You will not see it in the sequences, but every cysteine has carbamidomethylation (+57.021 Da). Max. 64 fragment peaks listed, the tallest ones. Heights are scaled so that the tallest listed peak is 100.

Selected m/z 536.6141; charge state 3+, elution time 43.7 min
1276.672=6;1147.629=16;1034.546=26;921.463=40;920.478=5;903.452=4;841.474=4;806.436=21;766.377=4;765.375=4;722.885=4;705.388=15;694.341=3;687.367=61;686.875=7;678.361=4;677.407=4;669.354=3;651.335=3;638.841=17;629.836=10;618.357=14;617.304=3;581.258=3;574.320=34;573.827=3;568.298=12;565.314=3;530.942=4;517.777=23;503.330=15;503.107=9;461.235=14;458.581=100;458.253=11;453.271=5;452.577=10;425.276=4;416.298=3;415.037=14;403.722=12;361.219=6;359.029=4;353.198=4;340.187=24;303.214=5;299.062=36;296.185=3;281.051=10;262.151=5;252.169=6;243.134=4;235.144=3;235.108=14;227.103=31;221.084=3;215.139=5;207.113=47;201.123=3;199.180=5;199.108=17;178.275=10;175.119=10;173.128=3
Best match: YAPELLN(deam)TSDSLKR, probability 98%
Formula: C70H114N18O25; Calculated monoisotopic mass: 1606.8203 Da; Precursor mass error: +0.1 ppm; Cleavages seen: 13 of 13; Source protein: DNA replication licensing factor MCM6 (MCM6, P53091); Position in protein: 192-205; Species: Saccharomyces cerevisiae; Observed mass: 1606.820 Da; Residues the ladder does not order: none
Interpreted peaks:
175.119  y_1
303.214  y_2
416.298  y_3
503.330  y_4
252.169  y_4^2
618.357  y_5
705.388  y_6
353.198  y_6^2
806.436  y_7
403.722  y_7^2
921.463  y_8
461.235  y_8^2
1034.546  y_9
517.777  y_9^2
1147.629  y_10
574.320  y_10^2
1276.672  y_11
638.841  y_11^2
458.581  y_12^3
722.885  y_13^2
235.108  b_2
687.367  b_6
903.452  b_8
565.314  y_10-H2O^2
629.836  y_11-H2O^2
678.361  y_12-H2O^2
669.354  b_6-H2O
207.113  a_2
530.942  parent-NH3^3
173.128  internal-SL-CO
199.108  internal-PE-CO
201.123  internal-SL
215.139  internal-EL-CO
227.103  internal-PE
243.134  internal-EL
340.187  internal-PEL
453.271  internal-PELL
568.298  internal-PELLN(deam)

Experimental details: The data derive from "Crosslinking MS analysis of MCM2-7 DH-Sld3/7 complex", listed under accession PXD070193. Material from Saccharomyces cerevisiae was analysed. Experimental condition: run type: fraction series; material: purified MCM2-7 double hexamer-Sld3/Sld7 protein complex; treatment: BS3 crosslinking; dose: 5 mM BS3; extract: tryptic peptides, size exclusion enriched crosslinked peptides; fraction: SEC fraction 10. The peptides come from proteins digested with trypsin. Instrument for these spectra: Orbitrap Fusion Lumos.